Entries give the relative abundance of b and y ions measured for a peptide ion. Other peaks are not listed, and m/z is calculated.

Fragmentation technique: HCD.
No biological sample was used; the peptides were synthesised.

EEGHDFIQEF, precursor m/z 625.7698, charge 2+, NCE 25
pico m/z 166.086, int. 100 "y1"
pico m/z 295.129, int. 20 "y2"
pico m/z 414.680, int. 8 "b7++"
pico m/z 423.187, int. 25 "y3"
pico m/z 453.173, int. 6 "b4"
pico m/z 478.709, int. 24 "b8++"
pico m/z 543.230, int. 14 "b9++"
pico m/z 568.200, int. 13 "b5"
pico m/z 715.268, int. 45 "b6"
pico m/z 828.352, int. 98 "b7"
pico m/z 956.411, int. 85 "b8"
pico m/z 992.447, int. 4 "y8"
pico m/z 1085.453, int. 38 "b9"

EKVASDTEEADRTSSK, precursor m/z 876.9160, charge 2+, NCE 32
pico m/z 258.145, int. 48 "b2"
pico m/z 357.213, int. 91 "b3"
pico m/z 428.250, int. 25 "b4"
pico m/z 578.326, int. 41 "y5"
pico m/z 630.309, int. 15 "b6"
pico m/z 663.294, int. 13 "y12++"
pico m/z 693.353, int. 14 "y6"
pico m/z 698.813, int. 45 "y13++"
pico m/z 748.347, int. 71 "y14++"
pico m/z 764.390, int. 27 "y7"
pico m/z 812.395, int. 17 "y15++"
pico m/z 893.432, int. 29 "y8"
pico m/z 1022.475, int. 16 "y9"
pico m/z 1123.523, int. 69 "y10"
pico m/z 1238.550, int. 48 "y11"
pico m/z 1325.582, int. 70 "y12"
pico m/z 1396.619, int. 100 "y13"
pico m/z 1495.687, int. 49 "y14"

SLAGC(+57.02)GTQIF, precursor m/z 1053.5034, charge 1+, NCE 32
pico m/z 166.086, int. 70 "y1"
pico m/z 201.123, int. 100 "b2"
pico m/z 272.160, int. 74 "b3"
pico m/z 279.170, int. 22 "y2"
pico m/z 329.182, int. 66 "b4"
pico m/z 407.229, int. 29 "y3"
pico m/z 489.213, int. 75 "b5"
pico m/z 546.234, int. 24 "b6"
pico m/z 647.282, int. 55 "b7"
pico m/z 775.340, int. 76 "b8"
pico m/z 782.350, int. 12 "y7"
pico m/z 853.387, int. 24 "y8"
pico m/z 888.424, int. 25 "b9"

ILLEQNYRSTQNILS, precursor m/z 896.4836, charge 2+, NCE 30
pico m/z 219.134, int. 15 "y2"
pico m/z 227.175, int. 100 "b2"
pico m/z 332.218, int. 1 "y3"
pico m/z 340.259, int. 19 "b3"
pico m/z 469.302, int. 10 "b4"
pico m/z 559.304, int. 2 "b9++"
pico m/z 597.361, int. 5 "b5"
pico m/z 673.857, int. 19 "b11++"
pico m/z 711.404, int. 2 "b6"
pico m/z 730.878, int. 54 "b12++"
pico m/z 787.420, int. 17 "b13++"
pico m/z 874.467, int. 2 "b7"
pico m/z 918.500, int. 7 "y8"
pico m/z 1030.568, int. 11 "b8"
pico m/z 1081.564, int. 4 "y9"
pico m/z 1117.600, int. 2 "b9"
pico m/z 1195.607, int. 9 "y10"
pico m/z 1218.648, int. 11 "b10"
pico m/z 1323.665, int. 9 "y11"
pico m/z 1346.706, int. 11 "b11"
pico m/z 1452.708, int. 8 "y12"
pico m/z 1460.749, int. 16 "b12"
pico m/z 1565.792, int. 5 "y13"
pico m/z 1573.833, int. 4 "b13"

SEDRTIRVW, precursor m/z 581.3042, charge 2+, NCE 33
pico m/z 205.097, int. 29 "y1"
pico m/z 217.082, int. 18 "b2"
pico m/z 304.166, int. 9 "y2"
pico m/z 332.109, int. 5 "b3"
pico m/z 415.753, int. 60 "y6++"
pico m/z 429.725, int. 46 "b7++"
pico m/z 460.267, int. 9 "y3"
pico m/z 473.267, int. 100 "y7++"
pico m/z 479.259, int. 7 "b8++"
pico m/z 573.351, int. 9 "y4"
pico m/z 674.398, int. 18 "y5"
pico m/z 702.342, int. 9 "b6"
pico m/z 957.511, int. 5 "b8"

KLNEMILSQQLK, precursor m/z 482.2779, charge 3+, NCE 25
pico m/z 147.113, int. 7 "y1"
pico m/z 260.197, int. 4 "y2"
pico m/z 302.177, int. 6 "y5++"
pico m/z 308.660, int. 1 "b5++"
pico m/z 358.719, int. 20 "y6++"
pico m/z 365.202, int. 2 "b6++"
pico m/z 388.255, int. 6 "y3"
pico m/z 465.260, int. 2 "b8++"
pico m/z 485.272, int. 27 "b4"
pico m/z 516.314, int. 12 "y4"
pico m/z 603.346, int. 100 "y5"
pico m/z 616.312, int. 82 "b5"
pico m/z 716.430, int. 83 "y6"
pico m/z 729.396, int. 82 "b6"
pico m/z 829.514, int. 10 "y7"
pico m/z 842.480, int. 7 "b7"

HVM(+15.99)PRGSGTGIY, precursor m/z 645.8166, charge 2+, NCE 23
pico m/z 182.081, int. 7 "y1"
pico m/z 237.135, int. 37 "b2"
pico m/z 295.165, int. 2 "y2"
pico m/z 384.170, int. 8 "b3"
pico m/z 470.227, int. 3 "b9++"
pico m/z 498.738, int. 13 "b10++"
pico m/z 555.280, int. 100 "b11++"
pico m/z 577.287, int. 4 "y11++"
pico m/z 637.324, int. 14 "b5"
pico m/z 781.377, int. 1 "b7"
pico m/z 907.463, int. 16 "y9"
pico m/z 996.468, int. 5 "b10"
pico m/z 1054.499, int. 43 "y10"
pico m/z 1109.552, int. 7 "b11"
pico m/z 1153.567, int. 10 "y11"

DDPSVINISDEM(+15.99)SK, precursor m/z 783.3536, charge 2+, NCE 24
pico m/z 147.113, int. 1 "y1"
pico m/z 231.061, int. 2 "b2"
pico m/z 234.145, int. 2 "y2"
pico m/z 328.114, int. 4 "b3"
pico m/z 381.180, int. 4 "y3"
pico m/z 415.146, int. 8 "b4"
pico m/z 510.223, int. 4 "y4"
pico m/z 514.214, int. 16 "b5"
pico m/z 526.750, int. 1 "y9++"
pico m/z 576.284, int. 1 "y10++"
pico m/z 619.800, int. 1 "y11++"
pico m/z 625.250, int. 6 "y5"
pico m/z 627.298, int. 17 "b6"
pico m/z 668.327, int. 100 "y12++"
pico m/z 712.282, int. 36 "y6"
pico m/z 725.840, int. 1 "y13++"
pico m/z 741.341, int. 5 "b7"
pico m/z 825.366, int. 12 "y7"
pico m/z 854.425, int. 9 "b8"
pico m/z 939.409, int. 43 "y8"
pico m/z 941.457, int. 1 "b9"
pico m/z 1052.493, int. 53 "y9"
pico m/z 1056.484, int. 1 "b10"
pico m/z 1151.561, int. 7 "y10"
pico m/z 1185.527, int. 1 "b11"
pico m/z 1238.593, int. 5 "y11"
pico m/z 1332.562, int. 1 "b12"
pico m/z 1335.646, int. 2 "y12"
pico m/z 1419.594, int. 1 "b13"

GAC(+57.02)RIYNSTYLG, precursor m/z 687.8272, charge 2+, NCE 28
pico m/z 129.066, int. 2 "b2"
pico m/z 189.123, int. 52 "y2"
pico m/z 352.187, int. 8 "y3"
pico m/z 418.198, int. 12 "b7++"
pico m/z 445.198, int. 8 "b4"
pico m/z 512.237, int. 7 "b9++"
pico m/z 558.282, int. 15 "b5"
pico m/z 659.316, int. 8 "y11++"
pico m/z 721.345, int. 26 "b6"
pico m/z 835.388, int. 28 "b7"
pico m/z 922.420, int. 12 "b8"
pico m/z 1023.468, int. 75 "b9"
pico m/z 1186.531, int. 100 "b10"

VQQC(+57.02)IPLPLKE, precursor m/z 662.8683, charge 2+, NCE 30
pico m/z 148.060, int. 1 "y1"
pico m/z 228.134, int. 50 "b2"
pico m/z 276.155, int. 39 "y2"
pico m/z 348.718, int. 1 "y6++"
pico m/z 356.193, int. 13 "b3"
pico m/z 389.239, int. 5 "y3"
pico m/z 486.292, int. 100 "y4"
pico m/z 516.224, int. 11 "b4"
pico m/z 599.376, int. 5 "y5"
pico m/z 613.334, int. 2 "y10++"
pico m/z 629.308, int. 6 "b5"
pico m/z 696.429, int. 66 "y6"
pico m/z 726.360, int. 3 "b6"
pico m/z 809.513, int. 10 "y7"
pico m/z 839.444, int. 4 "b7"
pico m/z 936.497, int. 1 "b8"
pico m/z 969.544, int. 15 "y8"
pico m/z 1049.581, int. 1 "b9"
pico m/z 1097.602, int. 24 "y9"
pico m/z 1225.661, int. 1 "y10"

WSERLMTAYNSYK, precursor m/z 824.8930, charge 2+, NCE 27
pico m/z 147.113, int. 36 "y1"
pico m/z 310.176, int. 100 "y2"
pico m/z 397.208, int. 39 "y3"
pico m/z 511.251, int. 37 "y4"
pico m/z 623.816, int. 30 "y10++"
pico m/z 670.309, int. 40 "b11++"
pico m/z 803.387, int. 46 "b6"
pico m/z 904.435, int. 30 "b7"
pico m/z 975.472, int. 32 "b8"
pico m/z 1138.535, int. 51 "b9"
pico m/z 1252.578, int. 43 "b10"
pico m/z 1339.610, int. 46 "b11"
pico m/z 1502.673, int. 46 "b12"

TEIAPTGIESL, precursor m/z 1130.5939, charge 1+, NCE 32
pico m/z 132.102, int. 3 "y1"
pico m/z 219.134, int. 3 "y2"
pico m/z 231.098, int. 48 "b2"
pico m/z 344.182, int. 39 "b3"
pico m/z 348.177, int. 7 "y3"
pico m/z 415.219, int. 16 "b4"
pico m/z 461.261, int. 2 "y4"
pico m/z 512.271, int. 3 "b5"
pico m/z 518.282, int. 4 "y5"
pico m/z 613.319, int. 2 "b6"
pico m/z 619.330, int. 4 "y6"
pico m/z 670.341, int. 18 "b7"
pico m/z 716.383, int. 100 "y7"
pico m/z 783.425, int. 9 "b8"
pico m/z 787.420, int. 23 "y8"
pico m/z 900.504, int. 1 "y9"
pico m/z 912.467, int. 3 "b9"
pico m/z 999.499, int. 2 "b10"